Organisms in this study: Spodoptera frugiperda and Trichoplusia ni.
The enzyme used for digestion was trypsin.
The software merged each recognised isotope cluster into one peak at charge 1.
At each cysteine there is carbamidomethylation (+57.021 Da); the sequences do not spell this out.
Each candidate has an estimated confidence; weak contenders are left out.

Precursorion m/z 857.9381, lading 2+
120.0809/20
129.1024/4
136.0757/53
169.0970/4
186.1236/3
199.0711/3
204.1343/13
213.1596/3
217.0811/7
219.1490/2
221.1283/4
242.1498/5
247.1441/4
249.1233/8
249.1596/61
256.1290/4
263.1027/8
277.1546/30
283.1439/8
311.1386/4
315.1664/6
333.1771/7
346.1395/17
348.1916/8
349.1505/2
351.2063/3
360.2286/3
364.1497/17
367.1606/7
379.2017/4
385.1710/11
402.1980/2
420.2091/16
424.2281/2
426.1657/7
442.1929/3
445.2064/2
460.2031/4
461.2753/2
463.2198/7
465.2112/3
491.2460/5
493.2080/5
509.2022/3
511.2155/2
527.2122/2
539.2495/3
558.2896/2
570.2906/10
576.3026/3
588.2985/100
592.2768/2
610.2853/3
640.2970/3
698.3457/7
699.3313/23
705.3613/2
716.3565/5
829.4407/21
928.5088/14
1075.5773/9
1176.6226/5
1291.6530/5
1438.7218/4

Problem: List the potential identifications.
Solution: LYFDTFVLQPASEGK, very strong, 99%

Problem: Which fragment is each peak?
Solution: 120.08 (imm(F)), 129.10 (y(1)-H2O), 136.08 (imm(Y)), 169.10 (int PA), 186.12 (y(2)-H2O), 199.07 (int DT-H2O), 204.13 (y(2)), 213.16 (int VL), 217.08 (int DT), 219.15 (int FV-CO), 221.13 (int TF-CO), 242.15 (int LQ), 247.14 (int FV), 249.12 (int TF), 249.16 (a(2)), 256.13 (int PAS), 263.10 (int FD), 277.15 (b(2)), 283.14 (int YF-CO), 311.14 (int YF), 315.17 (y(3)-H2O), 333.18 (y(3)), 346.14 (int FDT-H2O), 348.19 (int TFV), 360.23 (int FVL), 364.15 (int FDT), 385.17 (int PASE), 402.20 (y(4)-H2O), 420.21 (y(4)), 426.17 (int YFD), 442.19 (int PASEG), 461.28 (int TFVL), 463.22 (int DTFV), 491.25 (y(5)), 511.22 (int FDTF), 527.21 (int YFDT), 539.25 (b(4)), 570.29 (y(6)-H2O), 588.30 (y(6)), 640.30 (b(5)), 698.35 (y(7)-H2O), 699.33 (y(7)-NH3), 716.36 (y(7)), 829.44 (y(8)), 928.51 (y(9)), 1075.58 (y(10)), 1176.62 (y(11)), 1291.65 (y(12)), 1438.72 (y(13))

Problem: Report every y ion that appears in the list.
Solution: y2, y3, y4, y5, y6, y7, y8, y9, y10, y11, y12 and y13.

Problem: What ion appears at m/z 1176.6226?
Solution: m/z 1176.6226 is labelled y(11), which refers to the last 11 residues (TFVLQPASEGK), charge 1+.